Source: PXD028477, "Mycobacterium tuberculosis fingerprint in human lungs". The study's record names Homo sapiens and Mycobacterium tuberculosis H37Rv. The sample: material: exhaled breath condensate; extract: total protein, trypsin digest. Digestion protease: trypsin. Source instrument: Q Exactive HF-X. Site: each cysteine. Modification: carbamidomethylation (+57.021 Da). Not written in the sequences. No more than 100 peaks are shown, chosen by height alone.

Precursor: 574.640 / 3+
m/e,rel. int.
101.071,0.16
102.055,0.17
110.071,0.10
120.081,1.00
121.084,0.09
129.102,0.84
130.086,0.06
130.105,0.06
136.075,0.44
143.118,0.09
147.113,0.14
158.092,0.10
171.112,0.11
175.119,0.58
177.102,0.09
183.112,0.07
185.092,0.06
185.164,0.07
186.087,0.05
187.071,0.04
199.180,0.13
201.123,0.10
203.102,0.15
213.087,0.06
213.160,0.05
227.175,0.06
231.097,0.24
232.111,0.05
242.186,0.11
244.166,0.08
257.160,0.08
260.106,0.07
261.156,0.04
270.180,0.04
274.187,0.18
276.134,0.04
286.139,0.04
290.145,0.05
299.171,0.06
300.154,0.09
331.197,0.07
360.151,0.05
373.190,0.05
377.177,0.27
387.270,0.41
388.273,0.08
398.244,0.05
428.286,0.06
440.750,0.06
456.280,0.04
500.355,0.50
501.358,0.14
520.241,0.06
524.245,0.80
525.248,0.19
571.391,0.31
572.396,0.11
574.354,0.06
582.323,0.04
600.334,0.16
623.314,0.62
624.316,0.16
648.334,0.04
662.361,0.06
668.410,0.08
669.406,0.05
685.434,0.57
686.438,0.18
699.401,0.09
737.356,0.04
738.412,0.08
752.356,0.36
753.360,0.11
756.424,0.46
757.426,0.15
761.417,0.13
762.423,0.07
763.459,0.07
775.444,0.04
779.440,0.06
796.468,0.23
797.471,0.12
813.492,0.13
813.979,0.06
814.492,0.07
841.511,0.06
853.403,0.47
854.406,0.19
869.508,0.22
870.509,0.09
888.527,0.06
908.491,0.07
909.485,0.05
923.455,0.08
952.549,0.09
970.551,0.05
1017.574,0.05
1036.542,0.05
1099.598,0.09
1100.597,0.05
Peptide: KSVLGDVGITEVFSDR
Probability correct: 99%
Modified residues: none
Elemental formula: C75H124N20O26
Theoretical neutral mass: 1720.8996 Da
Cleavages seen: 11 of 15
Organism: Bos taurus
Precursor neutral mass: 1720.898 Da
Peptide ends: one end was not made by the enzyme
Residues whose order the peaks leave open: K1-L4, G5-D6
Annotation: 102.055 (immonium E); 120.081 (immonium F); 121.084 (immonium F isotope); 143.118 (LG-CO internal); 158.092 (y1-NH3); 171.112 (LG internal); 175.119 (y1); 185.164 (VL-CO internal); 203.102 (TE-CO internal); 213.087 (TE-H2O internal); 213.160 (VL internal); 231.097 (TE internal); 270.180 (VLG internal); 286.139 (LGD internal); 290.145 (y2); 360.151 (y3-NH3); 377.177 (y3); 428.286 (b4); 524.245 (y4); 525.248 (y4 isotope); 582.323 (b6-H2O); 600.334 (b6); 623.314 (y5); 624.316 (y5 isotope); 699.401 (b7); 738.412 (b8-H2O); 752.356 (y6); 753.360 (y6 isotope); 756.424 (b8); 757.426 (b8 isotope); 841.511 (a9); 853.403 (y7); 854.406 (y7 isotope); 869.508 (b9); 870.509 (b9 isotope); 952.549 (b10-H2O); 970.551 (b10); 1099.598 (b11); 1100.597 (b11 isotope)